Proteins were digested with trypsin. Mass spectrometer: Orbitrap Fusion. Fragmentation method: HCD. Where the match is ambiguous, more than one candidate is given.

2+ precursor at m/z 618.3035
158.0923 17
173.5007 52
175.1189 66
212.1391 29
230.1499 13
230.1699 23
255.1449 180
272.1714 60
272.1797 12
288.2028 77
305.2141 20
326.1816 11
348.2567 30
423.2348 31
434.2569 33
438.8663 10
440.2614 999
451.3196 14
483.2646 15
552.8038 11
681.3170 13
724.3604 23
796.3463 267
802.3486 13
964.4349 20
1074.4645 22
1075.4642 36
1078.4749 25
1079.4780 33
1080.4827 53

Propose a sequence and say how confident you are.
(tmtpro)-EC(cam)SDPAPR
How sure: 98%

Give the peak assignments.
175.1189 [y1] | 272.1714 [y2] | 440.2614 [y4] | 802.3486 [y7] | 434.2569 [b1] | 681.3170 [b3] | 796.3463 [b4] | 964.4349 [b6] | 158.0923 [y1-17] | 255.1449 [y2-17] | 326.1816 [y3-17] | 423.2348 [y4-17] | 305.2141 [cleaved tag]